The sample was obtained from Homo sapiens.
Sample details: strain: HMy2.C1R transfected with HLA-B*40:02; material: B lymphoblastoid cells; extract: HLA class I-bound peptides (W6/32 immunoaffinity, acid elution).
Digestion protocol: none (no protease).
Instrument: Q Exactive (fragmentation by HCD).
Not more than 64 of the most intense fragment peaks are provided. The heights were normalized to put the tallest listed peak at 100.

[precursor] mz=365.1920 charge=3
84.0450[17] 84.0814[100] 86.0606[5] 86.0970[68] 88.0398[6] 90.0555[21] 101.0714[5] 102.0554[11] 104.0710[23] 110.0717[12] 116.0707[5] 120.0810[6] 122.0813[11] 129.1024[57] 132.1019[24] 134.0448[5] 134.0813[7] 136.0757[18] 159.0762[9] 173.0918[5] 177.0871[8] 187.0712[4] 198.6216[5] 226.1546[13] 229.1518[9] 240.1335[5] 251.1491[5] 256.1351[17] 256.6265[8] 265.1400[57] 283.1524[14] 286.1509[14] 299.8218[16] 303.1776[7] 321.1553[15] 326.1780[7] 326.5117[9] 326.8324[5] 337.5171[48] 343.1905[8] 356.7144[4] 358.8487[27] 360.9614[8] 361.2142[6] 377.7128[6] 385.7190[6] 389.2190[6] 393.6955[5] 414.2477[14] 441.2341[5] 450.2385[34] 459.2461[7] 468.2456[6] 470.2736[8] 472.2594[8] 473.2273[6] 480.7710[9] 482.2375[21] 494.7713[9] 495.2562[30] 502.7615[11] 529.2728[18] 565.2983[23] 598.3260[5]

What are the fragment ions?
ion	m/z
y1 +A	90.0555
y2 +S	177.0871
y4 +KY	468.2456
y5 +P	565.2983
y5++	283.1524
b2 +RE	286.1509
b3 +K	414.2477
b4 +D	529.2728
b4++	265.1400
b6++ +PK	377.7128
b7++ +Y	459.2461
b8++ +S	502.7615
y2-H2O	159.0762
y4-H2O	450.2385
b3-H2O++	198.6216
b4-H2O++	256.1351
b4-NH3++	256.6265
PKY internal	389.2190
imm(E-H2O)	84.0450
imm(K-NH3)	84.0814
imm(D)	88.0398
imm(E)	102.0554
imm(Y)	136.0757

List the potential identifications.
#1 REKDPKYSA, 99%

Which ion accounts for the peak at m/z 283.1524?
mz=283.1524; ion=y5++; description=the last 5 residues (PKYSA), charge 2+

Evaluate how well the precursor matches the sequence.
Against the calculated m/z of 365.1927, the error is -2.0 ppm.

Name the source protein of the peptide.
Transmembrane protein 205 (TMEM205, Q6UW68), residues 144 to 152.

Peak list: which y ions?
y1, y2, y4 and y5.